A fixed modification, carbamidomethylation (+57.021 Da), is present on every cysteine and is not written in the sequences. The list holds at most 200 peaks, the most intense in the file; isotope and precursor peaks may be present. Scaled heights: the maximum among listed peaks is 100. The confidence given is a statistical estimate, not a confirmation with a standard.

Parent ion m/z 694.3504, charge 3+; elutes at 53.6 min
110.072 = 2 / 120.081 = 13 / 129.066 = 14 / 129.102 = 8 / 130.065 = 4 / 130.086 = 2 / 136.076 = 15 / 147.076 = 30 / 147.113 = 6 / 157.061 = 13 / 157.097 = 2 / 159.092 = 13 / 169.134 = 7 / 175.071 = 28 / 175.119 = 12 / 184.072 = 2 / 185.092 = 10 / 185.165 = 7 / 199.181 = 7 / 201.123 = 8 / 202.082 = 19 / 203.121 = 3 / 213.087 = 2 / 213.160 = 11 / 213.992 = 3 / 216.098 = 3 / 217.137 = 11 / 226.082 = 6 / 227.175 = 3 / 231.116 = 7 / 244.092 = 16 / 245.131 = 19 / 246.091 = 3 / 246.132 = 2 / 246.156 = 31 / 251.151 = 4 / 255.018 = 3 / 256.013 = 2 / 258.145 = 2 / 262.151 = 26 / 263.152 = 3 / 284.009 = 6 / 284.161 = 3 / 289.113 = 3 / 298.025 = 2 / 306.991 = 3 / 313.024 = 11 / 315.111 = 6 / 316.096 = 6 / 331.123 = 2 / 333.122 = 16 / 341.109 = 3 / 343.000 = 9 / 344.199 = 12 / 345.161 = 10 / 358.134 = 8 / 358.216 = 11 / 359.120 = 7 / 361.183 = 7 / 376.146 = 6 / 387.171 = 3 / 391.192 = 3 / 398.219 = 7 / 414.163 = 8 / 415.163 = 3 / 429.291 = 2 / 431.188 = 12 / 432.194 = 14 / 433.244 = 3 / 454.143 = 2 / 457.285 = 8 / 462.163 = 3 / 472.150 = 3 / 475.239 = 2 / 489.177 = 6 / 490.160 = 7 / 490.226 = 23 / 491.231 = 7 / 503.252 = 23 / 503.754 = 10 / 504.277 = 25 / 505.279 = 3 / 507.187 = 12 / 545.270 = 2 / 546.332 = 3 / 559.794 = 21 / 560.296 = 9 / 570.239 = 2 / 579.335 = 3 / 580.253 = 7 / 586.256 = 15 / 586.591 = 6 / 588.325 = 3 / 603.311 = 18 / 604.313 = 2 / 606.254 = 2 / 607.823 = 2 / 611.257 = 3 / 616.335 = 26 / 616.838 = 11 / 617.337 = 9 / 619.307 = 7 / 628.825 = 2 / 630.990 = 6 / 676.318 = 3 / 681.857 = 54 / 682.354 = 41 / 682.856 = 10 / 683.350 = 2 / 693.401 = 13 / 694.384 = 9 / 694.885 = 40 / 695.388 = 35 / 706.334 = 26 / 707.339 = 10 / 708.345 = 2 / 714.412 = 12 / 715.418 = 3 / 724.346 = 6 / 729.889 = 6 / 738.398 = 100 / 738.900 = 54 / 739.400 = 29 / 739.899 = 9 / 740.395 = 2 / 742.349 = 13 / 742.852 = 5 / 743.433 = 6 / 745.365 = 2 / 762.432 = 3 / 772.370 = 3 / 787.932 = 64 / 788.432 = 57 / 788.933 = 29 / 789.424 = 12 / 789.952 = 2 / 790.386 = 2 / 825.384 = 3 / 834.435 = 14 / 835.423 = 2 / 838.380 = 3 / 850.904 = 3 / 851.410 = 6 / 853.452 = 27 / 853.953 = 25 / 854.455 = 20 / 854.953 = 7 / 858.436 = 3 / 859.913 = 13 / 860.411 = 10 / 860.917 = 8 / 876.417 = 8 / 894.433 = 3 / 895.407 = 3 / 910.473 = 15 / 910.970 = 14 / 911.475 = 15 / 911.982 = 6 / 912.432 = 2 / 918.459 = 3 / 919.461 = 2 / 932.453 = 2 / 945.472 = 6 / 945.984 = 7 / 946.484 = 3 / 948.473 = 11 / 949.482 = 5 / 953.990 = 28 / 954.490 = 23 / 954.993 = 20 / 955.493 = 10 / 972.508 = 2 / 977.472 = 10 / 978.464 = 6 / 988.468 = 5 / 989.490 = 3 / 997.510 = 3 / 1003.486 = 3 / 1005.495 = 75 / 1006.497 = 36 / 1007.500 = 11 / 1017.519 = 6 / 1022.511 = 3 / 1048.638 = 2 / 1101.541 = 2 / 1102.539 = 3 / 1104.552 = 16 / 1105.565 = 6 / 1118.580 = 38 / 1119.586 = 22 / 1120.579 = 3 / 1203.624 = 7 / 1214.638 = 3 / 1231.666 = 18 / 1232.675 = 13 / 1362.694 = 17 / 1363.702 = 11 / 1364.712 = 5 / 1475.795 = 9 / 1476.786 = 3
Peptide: SSSNMVIMLIGNKSDLESR (confidence 0.99)
Modifications: none
Error: +0.0 ppm
Share of listed intensity explained: 68%
Protein match: Ras-related protein Rab-2B (RAB2B, Q8WUD1)
Residues: 108-126
Measured neutral mass: 2080.029 Da
Fragment matches: {"175.12": "y(1)", "262.15": "y(2)", "391.19": "y(3)", "504.28": "y(4)", "619.31": "y(5)", "706.33": "y(6)", "834.44": "y(7)", "948.47": "y(8)", "1005.50": "y(9)", "503.25": "y(9) 2+", "1118.58": "y(10)", "559.79": "y(10) 2+", "1231.67": "y(11)", "616.34": "y(11) 2+", "1362.69": "y(12)", "681.86": "y(12) 2+", "1475.80": "y(13)", "738.40": "y(13) 2+", "787.93": "y(14) 2+", "853.45": "y(15) 2+", "910.47": "y(16) 2+", "953.99": "y(17) 2+", "997.51": "y(18) 2+", "175.07": "b(2)", "376.15": "b(4)", "507.19": "b(5)", "606.25": "b(6)", "345.16": "y(6)-NH3 2+", "988.47": "y(9)-NH3", "1214.64": "y(11)-NH3", "607.82": "y(11)-NH3 2+", "729.89": "y(13)-NH3 2+", "157.06": "b(2)-H2O", "244.09": "b(3)-H2O", "358.13": "b(4)-H2O", "359.12": "b(4)-NH3", "489.18": "b(5)-H2O", "490.16": "b(5)-NH3", "147.08": "a(2)", "184.07": "int. SN-H2O", "185.17": "int. VI-CO", "199.18": "int. LI-CO", "202.08": "int. SN", "203.12": "int. MV-CO", "213.16": "int. VI", "217.14": "int. IM-CO", "227.18": "int. LI", "231.12": "int. MV", "245.13": "int. IM", "246.09": "int. NM", "289.11": "int. SSN", "315.11": "int. SNM-H2O", "333.12": "int. SNM", "344.20": "int. MVI", "358.22": "int. IML", "432.19": "int. SNMV", "457.29": "int. VIML", "475.24": "int. MVIM", "246.13": "int. IM M+1", "263.15": "y(2) M+1", "503.75": "y(9) 2+ M+1", "505.28": "y(4) M+1", "560.30": "y(10) 2+ M+1", "616.84": "y(11) 2+ M+1", "617.34": "y(11) 2+ M+2", "682.35": "y(12) 2+ M+1", "682.86": "y(12) 2+ M+2", "707.34": "y(6) M+1", "708.35": "y(6) M+2", "738.90": "y(13) 2+ M+1", "739.40": "y(13) 2+ M+2", "739.90": "y(13) 2+ M+3", "788.43": "y(14) 2+ M+1", "788.93": "y(14) 2+ M+2", "853.95": "y(15) 2+ M+1", "854.46": "y(15) 2+ M+2", "854.95": "y(15) 2+ M+3", "910.97": "y(16) 2+ M+1", "911.48": "y(16) 2+ M+2", "911.98": "y(16) 2+ M+3", "949.48": "y(8) M+1", "954.49": "y(17) 2+ M+1", "954.99": "y(17) 2+ M+2", "955.49": "y(17) 2+ M+3", "1006.50": "y(9) M+1", "1007.50": "y(9) M+2", "1119.59": "y(10) M+1", "1232.68": "y(11) M+1", "1363.70": "y(12) M+1", "1364.71": "y(12) M+2", "1476.79": "y(13) M+1"}

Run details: Taxon: Homo sapiens. Frag. method: HCD.